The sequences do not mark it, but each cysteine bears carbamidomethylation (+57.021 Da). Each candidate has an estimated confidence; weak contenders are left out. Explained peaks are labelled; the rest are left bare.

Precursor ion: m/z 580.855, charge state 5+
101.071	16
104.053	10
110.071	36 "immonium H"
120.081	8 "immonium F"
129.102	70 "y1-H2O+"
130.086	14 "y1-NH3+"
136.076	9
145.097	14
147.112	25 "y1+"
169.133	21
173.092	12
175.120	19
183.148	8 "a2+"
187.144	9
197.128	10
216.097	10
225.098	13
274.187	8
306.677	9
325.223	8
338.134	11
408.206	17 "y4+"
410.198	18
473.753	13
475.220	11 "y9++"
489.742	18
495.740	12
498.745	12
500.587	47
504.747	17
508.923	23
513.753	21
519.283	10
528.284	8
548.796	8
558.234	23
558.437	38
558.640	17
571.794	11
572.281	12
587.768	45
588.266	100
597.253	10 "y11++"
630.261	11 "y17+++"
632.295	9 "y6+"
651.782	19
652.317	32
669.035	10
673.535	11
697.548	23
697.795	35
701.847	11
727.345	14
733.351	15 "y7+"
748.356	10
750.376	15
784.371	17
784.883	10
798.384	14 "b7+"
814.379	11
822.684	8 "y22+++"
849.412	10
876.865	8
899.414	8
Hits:
- LPSHSFEVDHEDADKDEDTTSHSSSK (prob. 90%)
Modifications: none | Theoretical neutral mass: 2899.2380 Da | Bonds covered: 9 of 25 | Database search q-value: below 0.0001 | Protein match: Dedicator of cytokinesis protein 10 (Dock10, Q8BZN6) | Position in protein: 147-172 | Organism: Mus musculus | Observed mass: 2899.239 Da | Residues whose order the peaks leave open: L1-H4, S5-E7, V8-D9, H10-K15, D16-E17, D18-T19, S21-H22

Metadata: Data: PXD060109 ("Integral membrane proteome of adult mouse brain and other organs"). Sample: Mus musculus. Recorded for this sample: genotype: wild type; material: spleen; extract: integral membrane fraction (carbonate-extracted); time: adult. Proteolysis: trypsin.